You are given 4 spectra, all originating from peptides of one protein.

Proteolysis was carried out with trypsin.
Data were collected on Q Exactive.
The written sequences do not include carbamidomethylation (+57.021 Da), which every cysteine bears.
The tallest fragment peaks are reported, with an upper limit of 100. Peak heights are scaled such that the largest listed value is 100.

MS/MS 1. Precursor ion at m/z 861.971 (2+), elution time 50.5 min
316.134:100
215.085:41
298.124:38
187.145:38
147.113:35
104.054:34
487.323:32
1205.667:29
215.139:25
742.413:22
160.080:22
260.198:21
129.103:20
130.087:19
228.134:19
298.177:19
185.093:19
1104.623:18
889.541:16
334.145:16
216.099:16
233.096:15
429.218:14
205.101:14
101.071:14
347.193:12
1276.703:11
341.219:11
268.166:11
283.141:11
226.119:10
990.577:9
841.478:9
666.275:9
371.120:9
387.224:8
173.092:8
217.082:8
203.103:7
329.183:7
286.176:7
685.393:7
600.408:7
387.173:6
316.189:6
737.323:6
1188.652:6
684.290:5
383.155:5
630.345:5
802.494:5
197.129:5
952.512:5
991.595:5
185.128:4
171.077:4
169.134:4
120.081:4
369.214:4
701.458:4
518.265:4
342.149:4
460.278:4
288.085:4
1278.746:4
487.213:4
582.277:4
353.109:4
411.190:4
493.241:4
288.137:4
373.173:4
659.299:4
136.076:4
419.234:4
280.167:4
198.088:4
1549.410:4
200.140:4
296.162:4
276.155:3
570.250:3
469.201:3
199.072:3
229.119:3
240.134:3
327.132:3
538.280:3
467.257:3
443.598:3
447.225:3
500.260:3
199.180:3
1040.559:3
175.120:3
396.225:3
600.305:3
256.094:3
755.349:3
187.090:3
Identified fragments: 104.054: imm. M, 129.103: y1-H2O, 130.087: y1-NH3, 147.113: y1, 173.092: internal AT, 185.093: internal TT-H2O, 185.128: internal LA, 187.145: internal TL-CO, 197.129: internal TL-H2O, 198.088: internal TN-H2O, 200.140: internal IN-CO, 203.103: internal TT, 205.101: a2, 215.085: b2-H2O, 215.139: internal TL, 216.099: internal TN, 228.134: internal IN, 233.096: b2, 260.198: y2, 268.166: internal TLA-H2O, 286.176: internal TLA, 298.177: internal TTL-H2O, 316.134: b3-H2O, 316.189: internal TTL, 329.183: internal TIN, 334.145: b3, 341.219: internal INI, 387.224: internal TTLA, 419.234: a4, 429.218: b4-H2O, 447.225: b4, 487.323: y4, 500.260: b5-H2O, 518.265: b5, 600.408: y5, 630.345: y12-NH3++, 701.458: y6, 802.494: y7, 889.541: y8, 990.577: y9, 1104.623: y10, 1188.652: y11-NH3, 1205.667: y11, 1276.703: y12
ID: MTTLATNTSTTINIIK
Confidence in the match: firm, 99%

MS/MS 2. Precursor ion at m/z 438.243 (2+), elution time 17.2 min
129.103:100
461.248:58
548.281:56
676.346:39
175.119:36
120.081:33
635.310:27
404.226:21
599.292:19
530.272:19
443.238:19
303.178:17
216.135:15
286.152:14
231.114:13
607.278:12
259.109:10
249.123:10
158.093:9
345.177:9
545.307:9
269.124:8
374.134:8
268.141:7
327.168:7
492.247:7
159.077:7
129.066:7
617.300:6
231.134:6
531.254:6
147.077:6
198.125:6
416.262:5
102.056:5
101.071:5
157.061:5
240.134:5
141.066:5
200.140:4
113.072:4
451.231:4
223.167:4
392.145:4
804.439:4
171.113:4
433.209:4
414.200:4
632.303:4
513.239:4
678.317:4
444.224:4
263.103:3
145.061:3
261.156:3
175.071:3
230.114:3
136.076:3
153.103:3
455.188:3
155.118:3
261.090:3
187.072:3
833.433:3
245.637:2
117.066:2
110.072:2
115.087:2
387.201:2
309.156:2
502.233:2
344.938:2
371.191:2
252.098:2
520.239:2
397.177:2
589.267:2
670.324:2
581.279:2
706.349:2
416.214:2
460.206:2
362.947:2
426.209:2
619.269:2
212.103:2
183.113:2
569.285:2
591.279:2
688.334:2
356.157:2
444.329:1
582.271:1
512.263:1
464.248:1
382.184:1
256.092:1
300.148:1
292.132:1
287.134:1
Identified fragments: 101.071: imm. Q, 102.056: imm. E, 158.093: y1-NH3, 175.119: y1, 183.113: b2-NH3, 200.140: b2, 286.152: y2-NH3, 303.178: y2, 416.262: y3, 545.307: y4, 676.346: y5, 804.439: y6
ID: AKMEIQR
Confidence in the match: firm, 99%
Probable second peptide in the scan: SKEFDASSGTQR, 3+, precursor 438.21. Ions: 216.135: b2, 345.177: b3, 404.226: y3, 461.248: y4, 492.247: b4, 548.281: y5, 607.278: b5, 635.310: y6, 706.349: y7

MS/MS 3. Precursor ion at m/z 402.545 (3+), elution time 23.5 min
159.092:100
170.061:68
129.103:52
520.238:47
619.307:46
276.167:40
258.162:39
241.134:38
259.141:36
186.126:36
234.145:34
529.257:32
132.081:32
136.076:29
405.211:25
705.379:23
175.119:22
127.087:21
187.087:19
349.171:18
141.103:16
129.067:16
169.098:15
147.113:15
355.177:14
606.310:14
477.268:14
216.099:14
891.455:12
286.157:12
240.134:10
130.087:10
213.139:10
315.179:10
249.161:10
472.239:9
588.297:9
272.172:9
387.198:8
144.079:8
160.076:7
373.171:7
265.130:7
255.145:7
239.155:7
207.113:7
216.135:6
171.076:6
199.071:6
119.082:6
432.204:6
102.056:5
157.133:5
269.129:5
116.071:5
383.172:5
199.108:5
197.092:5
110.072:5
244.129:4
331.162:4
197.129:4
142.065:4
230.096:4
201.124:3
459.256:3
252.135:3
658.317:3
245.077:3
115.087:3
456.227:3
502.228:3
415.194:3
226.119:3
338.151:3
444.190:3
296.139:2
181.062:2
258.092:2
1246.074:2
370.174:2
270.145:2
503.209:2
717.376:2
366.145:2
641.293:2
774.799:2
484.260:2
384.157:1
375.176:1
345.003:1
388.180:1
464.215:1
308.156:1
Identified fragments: 102.056: imm. E, 129.103: y1-H2O, 130.087: y1-NH3, 147.113: y1, 159.092: imm. W, 199.071: b2-NH3, 216.099: b2, 216.135: y2-H2O, 234.145: y2, 331.162: y3-H2O, 349.171: y3, 373.171: internal EKD, 459.256: y4-H2O, 472.239: internal VEKD, 477.268: y4, 588.297: y5-H2O, 606.310: y5, 705.379: y6, 891.455: y7
ID: TNVWVEKDSK
Confidence in the match: firm, 99%

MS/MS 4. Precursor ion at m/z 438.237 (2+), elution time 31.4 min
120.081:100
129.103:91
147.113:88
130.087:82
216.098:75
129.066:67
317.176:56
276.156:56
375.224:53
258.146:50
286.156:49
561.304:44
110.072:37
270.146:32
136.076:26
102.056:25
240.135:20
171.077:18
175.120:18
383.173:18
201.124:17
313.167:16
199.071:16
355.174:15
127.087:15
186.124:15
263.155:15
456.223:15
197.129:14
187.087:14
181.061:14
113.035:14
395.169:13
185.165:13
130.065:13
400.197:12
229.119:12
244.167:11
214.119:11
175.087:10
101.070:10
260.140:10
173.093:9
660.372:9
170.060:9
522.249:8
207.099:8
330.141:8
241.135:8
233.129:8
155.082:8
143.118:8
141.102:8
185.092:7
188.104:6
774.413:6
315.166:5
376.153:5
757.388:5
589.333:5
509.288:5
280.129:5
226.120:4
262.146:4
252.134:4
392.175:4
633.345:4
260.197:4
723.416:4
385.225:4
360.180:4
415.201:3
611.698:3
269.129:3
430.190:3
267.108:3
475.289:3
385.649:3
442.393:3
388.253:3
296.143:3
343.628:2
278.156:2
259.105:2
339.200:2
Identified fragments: 102.056: imm. E, 129.103: y1-H2O, 130.087: y1-NH3, 147.113: y1, 188.104: a2, 199.071: b2-NH3, 216.098: b2, 258.146: y2-H2O, 276.156: y2, 315.166: b3, 375.224: y3, 385.225: internal VWV, 400.197: internal NVW, 415.201: internal WVE, 561.304: y4, 660.372: y5, 757.388: y6-NH3, 774.413: y6
ID: TNVWVEK
Confidence in the match: firm, 99%

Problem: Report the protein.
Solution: Uncharacterized protein TP-0789 domain-containing protein (HMPREF9195_00402, A0AA87NRQ3, Treponema medium).

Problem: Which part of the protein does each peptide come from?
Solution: AKMEIQR (44-50), TNVWVEK (174-180), TNVWVEKDSK (174-183), MTTLATNTSTTINIIK (220-235).

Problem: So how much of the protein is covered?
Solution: The covered part amounts to 33 of 256 residues (13%).